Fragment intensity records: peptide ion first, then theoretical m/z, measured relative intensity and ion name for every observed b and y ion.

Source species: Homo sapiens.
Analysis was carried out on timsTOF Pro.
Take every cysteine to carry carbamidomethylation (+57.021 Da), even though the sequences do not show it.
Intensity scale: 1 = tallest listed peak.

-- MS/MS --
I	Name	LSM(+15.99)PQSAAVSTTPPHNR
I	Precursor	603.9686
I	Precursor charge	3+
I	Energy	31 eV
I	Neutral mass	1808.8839
310.667 [0.768][y(5)++] 426.221 [0.930][y(3)] 445.212 [0.523][b(4)] 455.230 [0.768][y(8)++] 504.765 [0.651][y(9)++] 523.274 [0.965][y(4)] 540.283 [0.582][y(10)++] 573.270 [0.302][b(5)] 619.318 [0.128][y(12)++] 620.326 [0.779][y(5)]
660.302 [0.512][b(6)] 721.374 [0.616][y(6)] 731.339 [1.000][b(7)] 731.873 [0.558][y(14)++] 802.376 [0.465][b(8)] 805.391 [0.302][y(15)++] 818.393 [0.349][b(16)++] 822.422 [0.802][y(7)] 848.907 [0.616][y(16)++] 901.445 [0.267][b(9)]
909.454 [0.535][y(8)] 988.477 [0.256][b(10)] 1008.522 [0.256][y(9)] 1079.559 [0.302][y(10)] 1150.596 [0.267][y(11)] 1237.628 [0.291][y(12)] 1462.740 [0.616][y(14)]

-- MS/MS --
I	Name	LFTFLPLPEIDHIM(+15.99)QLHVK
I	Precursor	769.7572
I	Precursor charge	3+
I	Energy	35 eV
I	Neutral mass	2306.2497
261.160 [0.094][b(2)] 362.207 [0.205][b(3)] 383.240 [0.513][y(3)] 496.324 [0.376][y(4)] 509.276 [0.573][b(4)] 511.284 [0.727][y(8)++] 622.360 [0.359][b(5)] 625.340 [0.539][y(10)++] 712.385 [0.419][b(12)++] 719.413 [0.376][b(6)]
738.387 [1.000][y(12)++] 771.418 [0.094][y(6)] 794.929 [0.461][y(13)++] 843.456 [0.632][y(14)++] 884.502 [0.479][y(7)] 899.998 [0.590][y(15)++] 963.016 [0.581][b(16)++] 973.532 [0.427][y(16)++] 1021.561 [0.248][y(8)] 1024.056 [0.615][y(17)++]
1031.545 [0.239][b(17)++] 1097.590 [0.393][y(18)++]

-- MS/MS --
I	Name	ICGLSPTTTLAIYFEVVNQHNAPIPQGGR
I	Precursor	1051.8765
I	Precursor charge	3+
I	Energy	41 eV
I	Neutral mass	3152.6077
274.122 [0.420][b(2)] 289.162 [0.370][y(3)] 331.143 [0.659][b(3)] 417.220 [0.522][y(4)] 444.228 [1.000][b(4)] 514.273 [0.536][y(5)] 523.778 [0.341][y(10)++] 531.260 [0.783][b(5)] 628.312 [0.370][b(6)] 644.829 [0.580][y(12)++]
724.410 [0.181][y(7)] 729.360 [0.283][b(7)] 743.897 [0.072][y(14)++] 795.447 [0.464][y(8)] 808.419 [0.348][y(15)++] 830.408 [0.275][b(8)] 909.490 [0.174][y(9)] 931.455 [0.167][b(9)] 963.484 [0.167][y(17)++] 1046.549 [0.246][y(10)]
1055.545 [0.384][y(19)++] 1112.087 [0.406][y(20)++] 1115.577 [0.341][b(11)] 1162.611 [0.283][y(21)++] 1180.091 [0.225][b(21)++] 1263.659 [0.493][y(23)++] 1264.136 [0.312][b(23)++] 1312.185 [0.435][y(24)++] 1320.678 [0.225][b(24)++] 1355.701 [0.413][y(25)++]
1369.205 [0.427][b(25)++] 1440.754 [0.449][y(27)++] 1490.255 [0.362][b(28)++]